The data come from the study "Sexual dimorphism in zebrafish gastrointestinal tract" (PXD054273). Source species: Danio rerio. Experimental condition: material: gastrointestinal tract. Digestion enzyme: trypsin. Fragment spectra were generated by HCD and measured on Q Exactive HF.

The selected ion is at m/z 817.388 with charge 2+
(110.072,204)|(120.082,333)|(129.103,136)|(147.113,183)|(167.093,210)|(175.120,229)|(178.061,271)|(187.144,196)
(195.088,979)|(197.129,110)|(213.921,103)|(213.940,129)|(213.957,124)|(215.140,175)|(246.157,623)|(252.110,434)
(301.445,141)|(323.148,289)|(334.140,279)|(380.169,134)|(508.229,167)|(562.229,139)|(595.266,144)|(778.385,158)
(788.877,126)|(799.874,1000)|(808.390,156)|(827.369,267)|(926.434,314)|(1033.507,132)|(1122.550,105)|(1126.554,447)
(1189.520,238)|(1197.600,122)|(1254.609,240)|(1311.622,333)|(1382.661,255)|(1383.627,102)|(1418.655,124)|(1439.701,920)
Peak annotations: 175.120: y1 +R | 246.157: y2 +A | 827.369: y6 | 926.434: y7 +V | 1126.554: y9 +SI | 1197.600: y10 +A | 1254.609: y11 +G | 1311.622: y12 +G | 1382.661: y13 +A | 1439.701: y14 +G | 788.877: y15^2 +H | 195.088: b2 +GH | 252.110: b3 +G | 323.148: b4 +A | 380.169: b5 +G | 508.229: b7 +GA | 595.266: b8 +S | 562.229: y4-17 | 167.093: a2 | 808.390: precursor-18^2 | 110.072: imm. H | 120.082: imm. F
Plausible peptides:
  GHGAGGASIVTFW[Dioxidation]DAR (fairly high)
Modified residues: dioxidation on W13
Calculated mass: 1632.7645 Da
Intensity explained: 66%
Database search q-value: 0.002
Measured neutral mass: 1632.761 Da
Order not fixed by the main ion series: T11-D14